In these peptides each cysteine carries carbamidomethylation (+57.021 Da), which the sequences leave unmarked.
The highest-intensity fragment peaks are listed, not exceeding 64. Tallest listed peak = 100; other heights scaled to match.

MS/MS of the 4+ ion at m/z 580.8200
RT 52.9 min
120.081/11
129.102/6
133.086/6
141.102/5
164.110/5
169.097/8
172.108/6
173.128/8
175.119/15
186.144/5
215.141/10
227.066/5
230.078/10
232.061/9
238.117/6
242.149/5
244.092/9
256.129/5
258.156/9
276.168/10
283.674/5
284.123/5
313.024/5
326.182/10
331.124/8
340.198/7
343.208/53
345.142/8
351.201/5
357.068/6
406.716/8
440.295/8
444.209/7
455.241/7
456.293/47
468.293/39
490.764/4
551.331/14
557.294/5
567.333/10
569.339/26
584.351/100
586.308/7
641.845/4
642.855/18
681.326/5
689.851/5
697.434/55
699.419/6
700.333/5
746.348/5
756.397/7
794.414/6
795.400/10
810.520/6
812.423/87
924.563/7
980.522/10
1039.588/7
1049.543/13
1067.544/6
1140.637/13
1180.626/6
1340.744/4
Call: RTPLTQDPASITDNLLQLPAR
Chance of being right: 0.99
Also possible: nothing close
Calculated monoisotopic mass: 2319.2547 Da
Precursor error: -1.6 ppm
Share of listed intensity explained: 82%
Backbone bonds with an ion: 16 of 20
Source protein: Splicing factor ESS-2 homolog (ESS2, Q96DF8)
Position in protein: 449-469
Organism: Homo sapiens
Observed mass: 2319.251 Da
Stretches of unproven order: R1-T2, P3-L4, Q6-D7, P19-A20
Labelled peaks:
120.081/11 "n/a"
129.102/6 "n/a"
133.086/6 "n/a"
141.102/5 "int(PA-CO)"
164.110/5 "n/a"
169.097/8 "int(PA)"
172.108/6 "y3(2+)"
173.128/8 "n/a"
175.119/15 "y1"
186.144/5 "n/a"
215.141/10 "int(LT)"
227.066/5 "n/a"
230.078/10 "int(DN)"
232.061/9 "n/a"
238.117/6 "int(PAS-H2O)"
242.149/5 "int(LQ)"
244.092/9 "int(QD)"
256.129/5 "int(PAS)"
258.156/9 "b2"
276.168/10 "b5-H2O(2+)"
283.674/5 "n/a"
284.123/5 "int(DPA)"
313.024/5 "n/a"
326.182/10 "y3-NH3"
331.124/8 "int(TDN)"
340.198/7 "b6-H2O(2+)"
343.208/53 "y3"
345.142/8 "int(TQD)"
351.201/5 "n/a"
357.068/6 "n/a"
406.716/8 "b7(2+)"
440.295/8 "a4"
444.209/7 "int(ITDN)"
455.241/7 "b8(2+)"
456.293/47 "y4"
468.293/39 "b4"
490.764/4 "b9(2+)"
551.331/14 "b5-H2O"
557.294/5 "n/a"
567.333/10 "n/a"
569.339/26 "b5"
584.351/100 "y5"
586.308/7 "n/a"
641.845/4 "n/a"
642.855/18 "n/a"
681.326/5 "n/a"
689.851/5 "b13-H2O(2+)"
697.434/55 "y6"
699.419/6 "n/a"
700.333/5 "n/a"
746.348/5 "n/a"
756.397/7 "n/a"
794.414/6 "b7-H2O"
795.400/10 "b7-NH3"
810.520/6 "y7"
812.423/87 "b7"
924.563/7 "y8"
980.522/10 "b9"
1039.588/7 "y9"
1049.543/13 "b10-H2O"
1067.544/6 "b10"
1140.637/13 "y10"
1180.626/6 "b11"
1340.744/4 "y12"

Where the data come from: The specimen is from Homo sapiens. Fragmentation = HCD.